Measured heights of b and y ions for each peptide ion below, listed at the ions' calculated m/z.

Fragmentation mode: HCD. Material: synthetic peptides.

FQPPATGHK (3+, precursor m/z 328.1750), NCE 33
```text
147.113 [410] y1
221.624 [50] y4^2
276.134 [839] b2
284.172 [420] y2
305.669 [280] y6^2
341.193 [360] y3
354.195 [130] y7^2
373.187 [190] b3
418.225 [90] y8^2
442.241 [789] y4
470.240 [180] b4
513.278 [460] y5
610.331 [999] y6
```

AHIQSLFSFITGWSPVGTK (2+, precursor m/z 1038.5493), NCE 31
```text
147.113 [30] y1
209.103 [999] b2
305.182 [140] y3
322.187 [639] b3
450.246 [310] b4
501.303 [480] y5
537.278 [150] b5
588.335 [290] y6
650.362 [210] b6
774.414 [40] y7
797.430 [190] b7
831.436 [240] y8
884.462 [40] b8
932.484 [300] y9
1003.031 [40] y18^2
1031.531 [50] b9
1045.568 [130] y10
1144.615 [140] b10
1192.636 [100] y11
1279.668 [240] y12
1426.737 [240] y13
1539.821 [50] y14
1575.795 [40] b14
1626.853 [140] y15
```

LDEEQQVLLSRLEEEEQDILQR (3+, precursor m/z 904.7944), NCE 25
```text
175.119 [60] y1
229.118 [180] b2
303.178 [90] y2
358.161 [120] b3
416.262 [130] y3
487.203 [120] b4
529.346 [90] y4
580.283 [20] y9^2
615.262 [120] b5
644.373 [120] y5
656.349 [90] b11^2
712.891 [40] b12^2
743.321 [130] b6
772.431 [140] y6
777.412 [80] b13^2
779.397 [190] y12^2
822.913 [589] y13^2
841.933 [70] b14^2
842.389 [230] b7
879.455 [569] y14^2
901.474 [110] y7
906.455 [60] b15^2
935.997 [999] y15^2
955.473 [140] b8
970.976 [80] b16^2
985.531 [519] y16^2
1030.516 [100] y8
1035.005 [50] b17^2
1049.561 [549] y17^2
1068.557 [80] b9
1092.519 [90] b18^2
1113.590 [410] y18^2
1149.061 [60] b19^2
1155.589 [30] b10
1159.559 [130] y9
1178.111 [230] y19^2
1205.603 [20] b20^2
1242.632 [190] y20^2
1269.632 [20] b21^2
1288.602 [70] y10
1300.146 [150] y21^2
1311.690 [20] b11
1401.686 [30] y11
1424.774 [10] b12
```

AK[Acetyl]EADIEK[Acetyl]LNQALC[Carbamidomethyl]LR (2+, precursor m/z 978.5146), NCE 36
```text
175.119 [280] y1
242.150 [999] b2
288.203 [140] y2
371.193 [599] b3
442.230 [100] b4
448.234 [350] y3
557.257 [160] b5
561.318 [270] y4
632.355 [320] y5
670.341 [70] b6
760.413 [210] y6
799.383 [30] b7
874.456 [699] y7
969.489 [30] b8
987.540 [579] y8
1157.646 [609] y9
1286.688 [799] y10
1399.773 [380] y11
1514.800 [280] y12
1585.837 [230] y13
1714.879 [170] y14
```

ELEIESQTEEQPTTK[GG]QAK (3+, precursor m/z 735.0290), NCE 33
```text
147.113 [30] y1
218.150 [50] y2
243.134 [260] b2
346.208 [60] y3
372.177 [190] b3
444.251 [140] y7^2
485.261 [30] b4
588.346 [100] y4
614.303 [20] b5
687.847 [20] y11^2
689.394 [120] y5
751.876 [20] y12^2
790.442 [90] y6
795.392 [10] y13^2
859.913 [10] y14^2
887.495 [999] y7
1015.553 [90] y8
1144.596 [160] y9
1273.638 [100] y10
1374.686 [100] y11
```

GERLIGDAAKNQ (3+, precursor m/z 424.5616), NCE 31
```text
147.076 [190] y1
172.090 [50] b3^2
187.071 [260] b2
195.111 [110] y3^2
228.632 [60] b4^2
261.119 [559] y2
266.148 [90] y5^2
343.172 [769] b3
371.198 [110] b7^2
389.214 [649] y3
456.257 [989] b4
460.251 [999] y4
531.289 [539] y5
543.307 [90] y10^2
563.304 [130] b11^2
569.341 [569] b5
626.362 [340] b6
646.315 [130] y6
703.337 [360] y7
741.389 [819] b7
812.426 [110] b8
883.463 [90] b9
```

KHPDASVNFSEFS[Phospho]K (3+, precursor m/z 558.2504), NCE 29
```text
147.113 [140] y1
266.161 [290] b2
318.659 [470] b6^2
368.193 [270] b7^2
412.665 [130] y6^2
425.214 [420] b8^2
498.749 [110] b9^2
549.278 [320] b5
590.222 [140] y4
636.310 [999] b6
677.254 [649] y5
735.378 [589] b7
824.323 [470] y6
849.421 [669] b8
938.366 [370] y7
```

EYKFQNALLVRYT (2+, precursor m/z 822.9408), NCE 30
```text
283.129 [40] y2
293.113 [80] b2
421.208 [110] b3
439.230 [539] y3
538.298 [330] y4
539.306 [60] y9^2
568.277 [320] b4
651.382 [450] y5
676.888 [749] y11^2
681.880 [90] b11^2
696.335 [80] b5
758.420 [190] y12^2
763.412 [60] b12^2
764.466 [390] y6
810.378 [30] b6
835.504 [360] y7
881.415 [30] b7
949.547 [599] y8
994.499 [30] b8
1077.605 [759] y9
1107.583 [20] b9
1206.652 [40] b10
1224.674 [999] y10
1352.769 [110] y11
```

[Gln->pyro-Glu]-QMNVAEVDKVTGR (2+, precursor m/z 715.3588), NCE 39
```text
175.119 [120] y1
232.140 [70] y2
243.080 [240] b2
333.188 [190] y3
338.193 [20] y6^2
357.123 [999] b3
387.727 [30] y7^2
432.257 [160] y4
452.248 [30] y8^2
456.191 [270] b4
487.767 [50] y9^2
527.228 [70] b5
537.301 [20] y10^2
560.352 [500] y5
675.378 [240] y6
774.447 [230] y7
903.489 [270] y8
974.527 [470] y9
1073.595 [40] y10
1187.638 [10] y11
```

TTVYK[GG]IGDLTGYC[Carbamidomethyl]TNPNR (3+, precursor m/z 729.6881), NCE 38
```text
175.119 [350] y1
203.103 [380] b2
289.162 [60] y2
302.171 [110] b3
386.215 [659] y3
500.258 [350] y4
601.305 [599] y5
761.336 [969] y6
924.399 [310] y7
981.421 [999] y8
1082.468 [480] y9
1195.552 [170] y10
1367.601 [509] y12
1480.685 [250] y13
```

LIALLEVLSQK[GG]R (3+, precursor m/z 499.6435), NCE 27
```text
175.119 [60] y1
227.175 [430] b2
298.213 [270] b3
316.677 [80] y4^2
373.219 [110] y5^2
411.297 [80] b4
417.257 [110] y2
422.754 [60] y6^2
487.275 [70] y7^2
524.381 [30] b5
543.817 [290] y8^2
545.315 [220] y3
600.359 [140] y9^2
632.347 [999] y4
635.878 [959] y10^2
653.423 [120] b6
692.420 [130] y11^2
745.432 [699] y5
752.492 [100] b7
844.500 [340] y6
973.543 [300] y7
1086.627 [100] y8
```

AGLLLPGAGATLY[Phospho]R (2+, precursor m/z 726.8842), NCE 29
```text
242.150 [180] b3
355.234 [280] b4
468.318 [90] b5
493.229 [200] y9^2
549.771 [60] y10^2
632.280 [10] y4
760.339 [60] y6
831.376 [20] y7
888.398 [70] y8
985.450 [999] y9
1098.534 [70] y10
```